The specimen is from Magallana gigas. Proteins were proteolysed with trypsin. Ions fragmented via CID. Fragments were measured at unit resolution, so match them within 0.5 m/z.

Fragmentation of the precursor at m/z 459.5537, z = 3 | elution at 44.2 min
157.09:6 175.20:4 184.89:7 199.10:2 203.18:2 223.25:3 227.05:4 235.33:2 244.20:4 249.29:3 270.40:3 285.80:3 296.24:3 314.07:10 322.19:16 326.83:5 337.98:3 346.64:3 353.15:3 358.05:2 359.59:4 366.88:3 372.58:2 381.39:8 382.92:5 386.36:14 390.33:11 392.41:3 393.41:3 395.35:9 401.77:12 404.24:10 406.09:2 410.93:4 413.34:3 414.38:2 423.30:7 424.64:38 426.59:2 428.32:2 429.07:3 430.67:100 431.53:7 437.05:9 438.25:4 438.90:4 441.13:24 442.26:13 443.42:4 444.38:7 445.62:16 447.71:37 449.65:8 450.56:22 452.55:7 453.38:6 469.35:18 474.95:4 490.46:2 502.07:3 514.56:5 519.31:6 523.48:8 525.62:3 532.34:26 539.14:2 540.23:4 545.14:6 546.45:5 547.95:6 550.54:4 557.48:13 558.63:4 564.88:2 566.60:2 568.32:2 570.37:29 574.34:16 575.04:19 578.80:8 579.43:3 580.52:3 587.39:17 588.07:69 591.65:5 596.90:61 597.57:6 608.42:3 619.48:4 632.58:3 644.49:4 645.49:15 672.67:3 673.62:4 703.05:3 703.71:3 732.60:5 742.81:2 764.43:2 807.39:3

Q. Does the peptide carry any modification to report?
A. Nope.

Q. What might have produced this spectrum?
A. SPEDKSYTFFR
Confidence: 99%

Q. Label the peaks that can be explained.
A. y1 at 175.20 | y2 at 322.19 | b7-H2O++ at 395.35 | b7++ at 404.24 | y10+++ at 430.67 | y3 at 469.35 | y8-H2O++ at 523.48 | y8++ at 532.34 | b5 at 557.48 | b5 isotope at 558.63 | y4 at 570.37 | y9-H2O++ at 588.07 | y9++ at 596.90 | y10++ at 645.49 | b7 at 807.39